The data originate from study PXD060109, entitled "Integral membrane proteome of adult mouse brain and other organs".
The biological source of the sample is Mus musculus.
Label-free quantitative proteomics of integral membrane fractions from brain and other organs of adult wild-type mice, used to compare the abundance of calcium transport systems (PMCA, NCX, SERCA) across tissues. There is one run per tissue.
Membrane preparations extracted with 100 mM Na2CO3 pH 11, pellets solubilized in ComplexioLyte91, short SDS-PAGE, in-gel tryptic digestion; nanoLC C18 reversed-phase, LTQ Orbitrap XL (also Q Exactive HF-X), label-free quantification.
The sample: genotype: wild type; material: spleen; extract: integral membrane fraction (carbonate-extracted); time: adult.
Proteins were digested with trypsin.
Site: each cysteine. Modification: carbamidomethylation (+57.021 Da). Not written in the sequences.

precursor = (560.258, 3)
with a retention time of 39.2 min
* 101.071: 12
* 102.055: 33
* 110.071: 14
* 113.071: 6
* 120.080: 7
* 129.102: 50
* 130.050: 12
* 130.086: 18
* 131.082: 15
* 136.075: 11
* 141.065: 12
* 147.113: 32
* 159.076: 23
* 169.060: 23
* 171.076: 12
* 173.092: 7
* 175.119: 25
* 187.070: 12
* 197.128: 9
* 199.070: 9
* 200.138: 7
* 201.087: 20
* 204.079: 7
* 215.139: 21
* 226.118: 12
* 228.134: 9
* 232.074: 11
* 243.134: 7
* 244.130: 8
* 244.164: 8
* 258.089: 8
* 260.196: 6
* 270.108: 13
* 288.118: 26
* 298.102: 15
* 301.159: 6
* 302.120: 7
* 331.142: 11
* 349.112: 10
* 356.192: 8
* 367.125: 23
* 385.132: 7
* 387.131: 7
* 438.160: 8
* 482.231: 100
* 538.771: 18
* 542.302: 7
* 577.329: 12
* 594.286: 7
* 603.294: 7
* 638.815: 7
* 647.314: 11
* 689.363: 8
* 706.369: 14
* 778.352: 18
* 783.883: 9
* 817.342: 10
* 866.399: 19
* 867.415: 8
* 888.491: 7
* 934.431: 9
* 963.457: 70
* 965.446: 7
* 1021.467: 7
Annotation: 482.231 -> y8^2, 963.457 -> y8, 129.102 -> y1-H2O, 102.055 -> a1, 147.113 -> y1, 288.118 -> a3, 169.060 -> b2-H2O, 159.076 -> a2, 215.139 -> int. EL-CO, 201.087 -> int. AE, 866.399 -> y7, 130.086 -> y1-NH3, 538.771 -> y9^2, 298.102 -> b3-H2O, 706.369 -> y6, 187.070 -> b2, 577.329 -> y5, 101.071 -> imm. Q, 258.089 -> int. PC, 385.132 -> b4-H2O, 603.294 -> y10^2, 173.092 -> int. AE-CO, 594.286 -> y10-H2O^2, 387.131 -> int. PCE, 638.815 -> y11^2, 243.134 -> int. EL
Peptide candidates:
1. EGESAELPCESSQKK - 99%
Intensity explained: 60%; Bond coverage: 9 of 14; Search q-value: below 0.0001; Protein match: T-cell surface glycoprotein CD4 (Cd4, P06332); Species: Mus musculus